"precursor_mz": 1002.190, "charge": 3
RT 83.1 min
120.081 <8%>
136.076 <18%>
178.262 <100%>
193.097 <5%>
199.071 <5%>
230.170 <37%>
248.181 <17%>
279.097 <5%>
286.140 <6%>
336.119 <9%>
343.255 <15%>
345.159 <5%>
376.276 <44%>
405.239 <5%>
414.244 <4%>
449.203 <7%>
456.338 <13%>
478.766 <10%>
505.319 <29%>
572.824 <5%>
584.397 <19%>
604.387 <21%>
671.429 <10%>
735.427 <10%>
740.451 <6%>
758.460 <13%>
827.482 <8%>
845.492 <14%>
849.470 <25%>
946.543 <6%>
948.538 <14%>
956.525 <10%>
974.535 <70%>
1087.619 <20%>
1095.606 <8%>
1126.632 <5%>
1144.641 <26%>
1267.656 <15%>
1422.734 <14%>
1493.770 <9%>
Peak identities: 376.276 -> y(1) +K(tmt), 505.319 -> y(2) +E, 604.387 -> y(3) +V, 735.427 -> y(4) +M, 849.470 -> y(5) +N, 948.538 -> y(6) +V, 1095.606 -> y(7) +F, 1267.656 -> y(9) +GD, 343.255 -> b(1) +(tmt)-I, 456.338 -> b(2) +L, 584.397 -> b(3) +Q, 671.429 -> b(4) +S, 758.460 -> b(5) +S, 845.492 -> b(6) +S, 974.535 -> b(7) +E, 1087.619 -> b(8) +I, 1144.641 -> b(9) +G, 1422.734 -> b(11) +YD, 1493.770 -> b(12) +A, 740.451 -> b(5)-H2O, 827.482 -> b(6)-H2O, 956.525 -> b(7)-H2O, 1126.632 -> b(9)-H2O, 946.543 -> a(7), 279.097 -> int. YD, 286.140 -> int. LGD, 336.119 -> int. GYD, 345.159 -> int. VNM, 449.203 -> int. IGYD, 120.081 -> F immonium, 136.076 -> Y immonium, 230.170 -> whole tag
Putative IDs: {"(tmt)-ILQSSSEIGYDAMLGDFVNMVEK(tmt)": "very strong, 99%"}
Molecular formula: C127[13C]8H216N28[15N]2O42S2; Monoisotopic mass: 3003.5339 Da; Matched intensity: 77%; Measured neutral mass: 3003.548 Da; Residues whose order the peaks leave open: Y10-D11, M13-L14, G15-D16

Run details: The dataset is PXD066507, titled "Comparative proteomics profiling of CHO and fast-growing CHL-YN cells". Species of origin: Cricetulus griseus. Recorded for this sample: tmt channels: CHO-K1-IgG cells, CHL-YN-IgG cells, lung tissue (triplicates); fraction: 12. The proteins were cleaved with trypsin. Instrument used: Orbitrap Fusion Lumos. Fragmentation used: HCD.